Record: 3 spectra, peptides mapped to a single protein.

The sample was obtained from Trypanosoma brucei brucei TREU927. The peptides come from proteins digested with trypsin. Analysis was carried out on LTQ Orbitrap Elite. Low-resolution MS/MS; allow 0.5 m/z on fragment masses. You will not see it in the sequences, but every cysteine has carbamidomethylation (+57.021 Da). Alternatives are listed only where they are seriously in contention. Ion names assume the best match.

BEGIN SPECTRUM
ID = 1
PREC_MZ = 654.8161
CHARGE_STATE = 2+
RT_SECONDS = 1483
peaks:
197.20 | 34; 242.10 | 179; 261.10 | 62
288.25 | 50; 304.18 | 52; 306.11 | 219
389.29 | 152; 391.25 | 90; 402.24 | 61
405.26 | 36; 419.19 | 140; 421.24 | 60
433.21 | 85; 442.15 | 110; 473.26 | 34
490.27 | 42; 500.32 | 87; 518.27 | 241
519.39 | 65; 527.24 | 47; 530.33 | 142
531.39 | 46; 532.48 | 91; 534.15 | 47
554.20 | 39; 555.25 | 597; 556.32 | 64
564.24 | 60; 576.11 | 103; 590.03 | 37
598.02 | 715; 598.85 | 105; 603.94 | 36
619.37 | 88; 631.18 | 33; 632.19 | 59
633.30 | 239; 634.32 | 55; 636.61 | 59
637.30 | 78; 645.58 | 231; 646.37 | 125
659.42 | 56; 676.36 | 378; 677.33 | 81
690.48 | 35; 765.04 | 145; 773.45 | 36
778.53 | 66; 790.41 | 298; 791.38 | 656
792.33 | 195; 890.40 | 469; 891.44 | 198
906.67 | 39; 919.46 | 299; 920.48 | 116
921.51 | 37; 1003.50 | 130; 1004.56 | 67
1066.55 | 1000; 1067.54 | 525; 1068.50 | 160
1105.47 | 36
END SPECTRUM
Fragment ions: 791.38 is y8 | 890.40 is y9 | 676.36 is y7 | 518.27 is b5 | 633.30 is b6 | 306.11 is b3 | 891.44 is y9 M+1 | 792.33 is y8 M+1 | 419.19 is b4 | 1003.50 is y10 | 576.11 is y11++ | 391.25 is a4 | 619.37 is y6 | 500.32 is b5-H2O | 677.33 is y7 M+1 | 1004.56 is y10 M+1 | 519.39 is b5 M+1 | 402.24 is b4-NH3 | 421.24 is y4 | 634.32 is b6 M+1 | 288.25 is b3-H2O | 490.27 is a5 | 773.45 is y8-H2O | 1105.47 is b11 | 690.48 is b7
Peptide matches:
* TGFIVDGPTGCGK 99%

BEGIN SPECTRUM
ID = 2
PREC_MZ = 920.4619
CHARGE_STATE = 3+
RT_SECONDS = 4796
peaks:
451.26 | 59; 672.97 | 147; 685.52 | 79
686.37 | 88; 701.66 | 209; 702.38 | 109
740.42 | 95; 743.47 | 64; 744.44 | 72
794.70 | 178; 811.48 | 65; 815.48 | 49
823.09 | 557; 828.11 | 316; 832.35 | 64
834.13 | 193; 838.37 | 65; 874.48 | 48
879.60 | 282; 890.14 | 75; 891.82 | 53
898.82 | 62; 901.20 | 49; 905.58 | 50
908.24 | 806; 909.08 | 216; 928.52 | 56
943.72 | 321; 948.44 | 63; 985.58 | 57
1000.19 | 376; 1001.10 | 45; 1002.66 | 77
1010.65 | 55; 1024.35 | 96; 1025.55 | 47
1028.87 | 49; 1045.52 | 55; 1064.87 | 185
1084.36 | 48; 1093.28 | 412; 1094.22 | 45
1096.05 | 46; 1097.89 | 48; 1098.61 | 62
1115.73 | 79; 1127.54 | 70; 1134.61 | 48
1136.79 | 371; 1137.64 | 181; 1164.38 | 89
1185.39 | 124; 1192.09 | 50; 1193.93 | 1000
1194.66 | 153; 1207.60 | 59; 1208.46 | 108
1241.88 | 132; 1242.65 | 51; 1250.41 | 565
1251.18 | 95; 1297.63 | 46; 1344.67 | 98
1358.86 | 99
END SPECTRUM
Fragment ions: 1193.93 is y22++ | 908.24 is y16++ | 1250.41 is y23++ | 823.09 is y14++ | 1093.28 is y20++ | 1000.19 is y18++ | 1136.79 is y21++ | 943.72 is y17++ | 879.60 is y15++ | 701.66 is y12++ | 834.13 is y23+++ | 1064.87 is y19++ | 794.70 is y13++ | 672.97 is y11++ | 1358.86 is b13 | 1344.67 is y11 | 740.42 is y6 | 1115.73 is b11 | 1002.66 is b10 | 744.44 is b7-NH3 | 811.48 is y7 | 743.47 is b7-H2O | 948.44 is y8 | 1098.61 is b11-NH3 | 451.26 is y3 | 985.58 is b10-NH3 | 928.52 is b9-NH3 | 1010.65 is b19++ | 874.48 is b8 | 1134.61 is y9
Peptide matches:
* FLINSGELAGLGWGPLWHASSDFER 90%

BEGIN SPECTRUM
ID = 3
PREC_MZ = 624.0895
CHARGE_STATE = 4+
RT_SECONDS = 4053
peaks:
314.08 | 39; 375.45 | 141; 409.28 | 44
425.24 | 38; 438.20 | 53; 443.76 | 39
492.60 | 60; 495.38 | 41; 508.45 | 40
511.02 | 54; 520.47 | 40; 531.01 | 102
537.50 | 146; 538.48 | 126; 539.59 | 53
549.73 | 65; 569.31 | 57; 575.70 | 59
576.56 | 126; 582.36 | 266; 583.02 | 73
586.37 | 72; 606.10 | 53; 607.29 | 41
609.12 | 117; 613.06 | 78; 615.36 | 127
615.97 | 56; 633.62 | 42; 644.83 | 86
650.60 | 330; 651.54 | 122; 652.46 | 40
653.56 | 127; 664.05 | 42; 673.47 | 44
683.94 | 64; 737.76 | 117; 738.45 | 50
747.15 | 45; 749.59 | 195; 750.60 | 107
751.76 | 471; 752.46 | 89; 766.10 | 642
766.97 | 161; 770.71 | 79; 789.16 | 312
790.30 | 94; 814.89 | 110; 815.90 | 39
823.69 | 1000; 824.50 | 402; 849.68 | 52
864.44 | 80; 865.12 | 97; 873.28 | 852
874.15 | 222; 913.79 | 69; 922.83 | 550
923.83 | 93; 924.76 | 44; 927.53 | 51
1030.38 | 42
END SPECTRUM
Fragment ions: 823.69 is y13++ | 873.28 is y14++ | 766.10 is y12++ | 922.83 is y15++ | 751.76 is y19+++ | 650.60 is b6 | 789.16 is y20+++ | 749.59 is b7 | 537.50 is b5 | 375.45 is b7++ | 651.54 is b6 M+1 | 737.76 is y11++ | 750.60 is b7 M+1 | 531.01 is y8++ | 633.62 is b6-NH3 | 520.47 is b5-NH3
Peptide matches:
* KLPVVIVVDGWNLFSHETHFR 99%

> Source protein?
Small ribosomal subunit protein mS29 (Tb06.3A7.780, Q585C2).

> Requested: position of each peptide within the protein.
TGFIVDGPTGCGK (143-155), KLPVVIVVDGWNLFSHETHFR (278-298), FLINSGELAGLGWGPLWHASSDFER (415-439).

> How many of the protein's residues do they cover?
The coverage comes to 59 of 498 residues, or 12%.